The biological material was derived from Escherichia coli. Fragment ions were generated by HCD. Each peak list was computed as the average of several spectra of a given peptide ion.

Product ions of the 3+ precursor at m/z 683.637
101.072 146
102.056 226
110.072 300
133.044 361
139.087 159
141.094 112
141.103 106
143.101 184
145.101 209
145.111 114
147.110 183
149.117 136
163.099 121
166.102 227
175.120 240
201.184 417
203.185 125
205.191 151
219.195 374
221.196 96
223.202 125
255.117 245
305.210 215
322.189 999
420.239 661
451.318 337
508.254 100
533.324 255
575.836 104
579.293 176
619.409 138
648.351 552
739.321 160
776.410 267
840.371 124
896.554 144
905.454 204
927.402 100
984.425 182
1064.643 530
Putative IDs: {"[iTRAQ8plex]-DLDQEC[Carbamidomethyl]GSTC[Carbamidomethyl]AADFR": 0.99}
Theoretical neutral mass: 2047.8882 Da
Share of listed intensity explained: 52%
Source protein: Selenocysteine-specific elongation factor (selB, P14081)
Protein positions: 559-573
Protein's organism: Escherichia coli
What each peak is: immonium Q (101.072) | immonium E (102.056) | immonium C(cam) (133.044) | y1 (175.120) | tag ion (305.210) | y2 (322.189) | b1 (420.239) | y4 (508.254) | b2 (533.324) | y5 (579.293) | b3 (648.351) | y6 (739.321) | b4 (776.410) | y7 (840.371) | b5 (905.454) | y8 (927.402) | y9 (984.425)